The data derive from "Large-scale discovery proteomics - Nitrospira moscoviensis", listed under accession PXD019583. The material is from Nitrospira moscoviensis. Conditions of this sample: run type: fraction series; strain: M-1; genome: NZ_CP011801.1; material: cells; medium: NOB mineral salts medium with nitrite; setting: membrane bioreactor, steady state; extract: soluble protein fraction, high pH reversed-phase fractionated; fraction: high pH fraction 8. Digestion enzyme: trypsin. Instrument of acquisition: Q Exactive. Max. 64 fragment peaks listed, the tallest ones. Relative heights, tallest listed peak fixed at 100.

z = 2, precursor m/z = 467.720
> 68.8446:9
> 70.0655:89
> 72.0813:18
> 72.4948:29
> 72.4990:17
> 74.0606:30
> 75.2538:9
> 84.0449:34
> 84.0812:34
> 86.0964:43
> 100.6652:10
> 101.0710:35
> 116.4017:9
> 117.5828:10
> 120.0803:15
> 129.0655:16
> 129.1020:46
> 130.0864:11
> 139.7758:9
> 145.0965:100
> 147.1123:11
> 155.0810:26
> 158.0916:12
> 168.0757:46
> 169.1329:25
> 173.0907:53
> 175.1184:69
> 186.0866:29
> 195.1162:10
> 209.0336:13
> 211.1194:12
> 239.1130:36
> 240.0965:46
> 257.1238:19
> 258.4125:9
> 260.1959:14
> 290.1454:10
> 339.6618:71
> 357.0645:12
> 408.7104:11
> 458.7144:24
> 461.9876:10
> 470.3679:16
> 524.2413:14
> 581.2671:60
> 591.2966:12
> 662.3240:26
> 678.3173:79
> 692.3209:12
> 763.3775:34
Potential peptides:
1. QGAPGAYDR | confident
Chemical formula: C39H59N13O14
Calculated mass: 933.4304 Da
Cleavages seen: 6 of 8
Protein match: Nitroreductase (NITMOv2_0027, A0A0K2G684)
Position in protein: 60-68
Precursor neutral mass: 933.425 Da
Order not fixed by the main ion series: Q1-G2, A6-Y7
What each peak is: 175.1184 = y1 +R; 290.1454 = y2 +D; 524.2413 = y4 +AY; 581.2671 = y5 +G; 678.3173 = y6 +P; 339.6618 = y6^2; 186.0866 = b2 +QG; 257.1238 = b3 +A; 168.0757 = b2-18; 239.1130 = b3-18; 240.0965 = b3-17; 101.0710 = a1; 158.0916 = a2; 458.7144 = precursor-18^2; 129.0655 = internal-GA; 155.0810 = internal-PG; 70.0655 = imm P; 84.0449 = imm Q-17